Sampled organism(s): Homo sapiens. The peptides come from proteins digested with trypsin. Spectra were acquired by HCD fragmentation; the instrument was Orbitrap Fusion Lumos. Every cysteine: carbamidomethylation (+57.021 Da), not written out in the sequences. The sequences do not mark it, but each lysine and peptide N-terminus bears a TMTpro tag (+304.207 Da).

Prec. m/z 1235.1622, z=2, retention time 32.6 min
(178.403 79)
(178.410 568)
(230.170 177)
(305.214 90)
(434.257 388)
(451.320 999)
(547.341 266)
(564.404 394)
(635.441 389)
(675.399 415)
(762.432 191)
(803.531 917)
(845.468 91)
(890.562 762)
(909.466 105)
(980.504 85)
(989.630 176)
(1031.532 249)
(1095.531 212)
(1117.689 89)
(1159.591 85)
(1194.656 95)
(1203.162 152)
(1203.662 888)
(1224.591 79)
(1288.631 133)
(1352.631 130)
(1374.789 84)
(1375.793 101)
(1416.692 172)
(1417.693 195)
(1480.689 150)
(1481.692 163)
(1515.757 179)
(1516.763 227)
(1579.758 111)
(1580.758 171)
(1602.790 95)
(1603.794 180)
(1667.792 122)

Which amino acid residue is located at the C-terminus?
That is lysine (K).

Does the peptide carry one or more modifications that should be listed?
Yes, the peptide has oxidation on M5.

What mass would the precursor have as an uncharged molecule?
The value is 2468.310 Da, the product of (m/z − 1.00728) and 2.

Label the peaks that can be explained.
451.32 = y1 +K; 564.40 = y2 +I; 635.44 = y3 +A; 803.53 = y5 +PA; 890.56 = y6 +S; 989.63 = y7 +V; 1117.69 = y8 +Q; 1374.79 = y10 +QE; 434.26 = b1 +E; 547.34 = b2 +L; 675.40 = b3 +Q; 762.43 = b4 +S; 909.47 = b5 +M(ox); 980.50 = b6 +A; 1095.53 = b7 +D; 1352.63 = b9 +QE; 1480.69 = b10 +Q; 1579.76 = b11 +V; 845.47 = b5-CH4SO; 1031.53 = b7-CH4SO; 1159.59 = b8-CH4SO; 1288.63 = b9-CH4SO; 1416.69 = b10-CH4SO; 1515.76 = b11-CH4SO; 1602.79 = b12-CH4SO; 1203.16 = precursor-CH4SO²⁺; 305.21 = tag ion; 1375.79 = y10 iso1; 1417.69 = b10-CH4SO iso1; 1481.69 = b10 iso1; 1516.76 = b11-CH4SO iso1; 1580.76 = b11 iso1; 1603.79 = b12-CH4SO iso1

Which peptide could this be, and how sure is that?
1) ELQSM(ox)ADQEQVSPAAIK (confidence 0.99)

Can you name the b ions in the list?
b1, b2, b3, b4, b5, b6, b7, b9, b10 and b11.